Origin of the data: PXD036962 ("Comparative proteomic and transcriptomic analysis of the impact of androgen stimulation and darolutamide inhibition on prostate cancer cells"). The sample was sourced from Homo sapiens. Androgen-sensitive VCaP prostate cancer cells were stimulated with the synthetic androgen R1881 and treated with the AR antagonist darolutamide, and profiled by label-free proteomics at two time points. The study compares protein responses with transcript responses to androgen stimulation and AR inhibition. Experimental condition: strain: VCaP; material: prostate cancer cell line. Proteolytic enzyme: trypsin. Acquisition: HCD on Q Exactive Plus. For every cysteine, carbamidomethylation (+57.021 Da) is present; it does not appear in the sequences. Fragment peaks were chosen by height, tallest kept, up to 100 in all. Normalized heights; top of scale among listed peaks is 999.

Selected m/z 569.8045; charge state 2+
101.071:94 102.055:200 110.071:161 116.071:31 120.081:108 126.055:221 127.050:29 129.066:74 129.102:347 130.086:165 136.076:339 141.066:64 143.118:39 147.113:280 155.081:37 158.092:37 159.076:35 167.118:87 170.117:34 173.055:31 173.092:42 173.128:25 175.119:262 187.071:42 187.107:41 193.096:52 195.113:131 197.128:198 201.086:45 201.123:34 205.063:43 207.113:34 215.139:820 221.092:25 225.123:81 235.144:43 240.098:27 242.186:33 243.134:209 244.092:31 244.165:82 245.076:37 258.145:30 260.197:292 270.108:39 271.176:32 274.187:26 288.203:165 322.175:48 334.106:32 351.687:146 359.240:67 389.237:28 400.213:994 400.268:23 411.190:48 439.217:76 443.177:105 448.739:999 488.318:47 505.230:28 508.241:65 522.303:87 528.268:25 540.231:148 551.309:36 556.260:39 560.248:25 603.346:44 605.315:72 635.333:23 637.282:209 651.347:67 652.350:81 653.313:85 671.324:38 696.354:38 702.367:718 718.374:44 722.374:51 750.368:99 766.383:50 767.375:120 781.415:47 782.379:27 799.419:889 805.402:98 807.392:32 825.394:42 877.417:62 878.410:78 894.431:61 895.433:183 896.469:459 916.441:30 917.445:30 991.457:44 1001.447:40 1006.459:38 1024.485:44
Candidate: ELPPPSEEIK (firm, 99%)
Formula: C51H83N11O18
Bonds covered: 7 of 9
Protein match: THO complex subunit 1 (THOC1, Q96FV9)
Position in protein: 532-541
Species: Homo sapiens
Neutral mass: 1137.594 Da
Residues the ladder does not order: E1-L2, S6-E7
Peak labels: a1 = 102.055, y1-H2O = 129.102, y1-NH3 = 130.086, y1 = 147.113, internal PP-CO = 167.118, internal PP = 195.113, a2 = 215.139, b2-H2O = 225.123, y2-H2O = 242.186, b2 = 243.134, y2 = 260.197, b3-H2O = 322.175, y6^2 = 351.687, y3 = 389.237, y7^2 = 400.213, internal PPSE = 411.190, internal PSEE = 443.177, y8^2 = 448.739, internal PPPSE = 508.241, internal PPSEE = 540.231, internal PSEEI = 556.260, y5 = 605.315, internal PPPSEE = 637.282, internal PPSEEI = 653.313, y6 = 702.367, a7 = 722.374, b7 = 750.368, y7-H2O = 781.415, y7 = 799.419, y8 = 896.469